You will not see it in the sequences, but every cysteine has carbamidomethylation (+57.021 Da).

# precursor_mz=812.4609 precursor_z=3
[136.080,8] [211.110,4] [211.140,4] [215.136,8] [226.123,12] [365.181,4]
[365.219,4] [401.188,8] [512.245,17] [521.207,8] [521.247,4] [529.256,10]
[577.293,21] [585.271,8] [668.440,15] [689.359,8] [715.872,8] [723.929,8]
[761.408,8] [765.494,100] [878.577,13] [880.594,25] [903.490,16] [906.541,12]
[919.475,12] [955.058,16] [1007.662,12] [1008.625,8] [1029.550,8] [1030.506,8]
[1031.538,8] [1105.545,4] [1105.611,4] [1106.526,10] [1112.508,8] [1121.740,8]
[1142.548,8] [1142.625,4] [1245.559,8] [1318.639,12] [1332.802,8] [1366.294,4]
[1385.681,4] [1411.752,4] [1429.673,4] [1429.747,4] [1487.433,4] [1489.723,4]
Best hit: ELGTQPPPVADPNLQLPPIILGR
P(correct): 0.90
Other contenders: n/a
Formula: C111H183N29O32 | Precursor error: +1.0 ppm | Backbone bonds with an ion: 6 of 22 | Precursor neutral mass: 2434.361 Da
Annotation:
mz,ion
765.49,y7
577.29,int. PPPVAD
668.44,y6
878.58,y8
919.48,b9
529.26,b5
215.14,a2
365.22,int. PPVA
1105.55,b11

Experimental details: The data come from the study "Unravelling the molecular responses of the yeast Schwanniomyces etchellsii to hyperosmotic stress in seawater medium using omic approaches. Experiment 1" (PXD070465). Conditions of this sample: organism: Schwanniomyces etchellsii; strain: CECT 11406; material: yeast cells. Protease: trypsin. MS/MS acquired on TripleTOF 6600+.